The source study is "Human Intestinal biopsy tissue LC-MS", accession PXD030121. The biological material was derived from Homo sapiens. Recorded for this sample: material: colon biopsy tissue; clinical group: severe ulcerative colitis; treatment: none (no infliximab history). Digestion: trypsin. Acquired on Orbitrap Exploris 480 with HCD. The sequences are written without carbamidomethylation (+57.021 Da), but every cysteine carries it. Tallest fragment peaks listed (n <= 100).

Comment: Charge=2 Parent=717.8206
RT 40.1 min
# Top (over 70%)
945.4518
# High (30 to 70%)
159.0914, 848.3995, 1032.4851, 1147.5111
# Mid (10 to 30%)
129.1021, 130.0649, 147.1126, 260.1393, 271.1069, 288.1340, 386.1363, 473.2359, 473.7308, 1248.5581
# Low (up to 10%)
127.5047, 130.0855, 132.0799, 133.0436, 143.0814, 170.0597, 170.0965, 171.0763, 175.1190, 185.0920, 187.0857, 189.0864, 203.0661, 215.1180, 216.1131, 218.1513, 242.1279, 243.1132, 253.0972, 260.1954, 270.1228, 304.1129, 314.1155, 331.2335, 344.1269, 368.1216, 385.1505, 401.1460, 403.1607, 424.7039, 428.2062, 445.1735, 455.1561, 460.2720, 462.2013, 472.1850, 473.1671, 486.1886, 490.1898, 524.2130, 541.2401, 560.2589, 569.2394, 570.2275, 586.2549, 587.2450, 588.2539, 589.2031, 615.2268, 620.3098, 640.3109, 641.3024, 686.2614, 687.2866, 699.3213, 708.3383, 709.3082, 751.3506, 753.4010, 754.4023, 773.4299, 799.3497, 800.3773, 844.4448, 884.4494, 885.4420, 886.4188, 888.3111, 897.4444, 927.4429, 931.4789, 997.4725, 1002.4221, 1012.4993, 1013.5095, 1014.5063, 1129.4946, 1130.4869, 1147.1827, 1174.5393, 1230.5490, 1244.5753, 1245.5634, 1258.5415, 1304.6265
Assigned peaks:
mz,ion
147.1126,y1
260.1954,y2
331.2335,y3
460.2720,y4
620.3098,y5
751.3506,y6
848.3995,y7
424.7039,y7^2
945.4518,y8
1032.4851,y9
1147.5111,y10
1248.5581,y11
288.1340,b2
403.1607,b3
490.1898,b4
587.2450,b5
129.1021,y1-18
130.0855,y1-17
927.4429,y8-18
1129.4946,y10-18
1130.4869,y10-17
1230.5490,y11-18
270.1228,b2-18
385.1505,b3-18
472.1850,b4-18
569.2394,b5-18
260.1393,a2
462.2013,a4
709.3082,parent-17^2
185.0920,int(SP)
203.0661,int(DS)
304.1129,int(TDS)
615.2268,int(PPMCE)
686.2614,int(PPMCEA)
133.0436,imm. C(cam)
159.0914,imm. W
Sequence: WTDSPPMCEAIK
Match confidence: high, 99%
PTMs: only the fixed ones | Bond coverage: 11 of 11 | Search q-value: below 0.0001 | Protein match: P-selectin (SELP, P16109) | Taxon: Homo sapiens | Neutral mass: 1433.627 Da | Residues whose order the peaks leave open: none
Further peaks fit a co-eluting peptide: STACQMLVCYAK, 2+, precursor 716.33. Ions: b2 189.0864, y2 218.1513, y4 541.2401, y5 640.3109, y6 753.4010, y8 1012.4993